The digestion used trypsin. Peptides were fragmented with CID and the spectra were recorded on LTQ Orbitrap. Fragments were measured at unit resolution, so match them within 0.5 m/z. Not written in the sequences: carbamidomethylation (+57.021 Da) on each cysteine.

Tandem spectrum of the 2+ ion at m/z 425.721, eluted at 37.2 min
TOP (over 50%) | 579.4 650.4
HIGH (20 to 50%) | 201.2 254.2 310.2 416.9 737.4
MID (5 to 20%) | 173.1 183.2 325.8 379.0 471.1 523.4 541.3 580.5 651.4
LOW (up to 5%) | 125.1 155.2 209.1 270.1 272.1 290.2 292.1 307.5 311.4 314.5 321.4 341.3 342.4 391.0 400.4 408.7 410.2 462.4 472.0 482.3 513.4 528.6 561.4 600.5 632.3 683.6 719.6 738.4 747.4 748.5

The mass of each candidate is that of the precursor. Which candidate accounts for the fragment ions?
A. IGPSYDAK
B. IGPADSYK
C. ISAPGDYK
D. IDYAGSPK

C, ISAPGDYK. Matching b and y ions: 2 for A, 4 for B, 10 for C and 2 for D.

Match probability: 99%
What each peak is: {"y2": 310.2, "y5": 579.4, "y6": 650.4, "y6++": 325.8, "y7": 737.4, "b2": 201.2, "b3": 272.1, "b6": 541.3, "b2-H2O": 183.2, "b3-H2O": 254.2, "b6-H2O": 523.4, "a2": 173.1, "a4": 341.3, "precursor-H2O++": 416.9, "y5 13C": 580.5, "y6 13C": 651.4, "y7 13C": 738.4}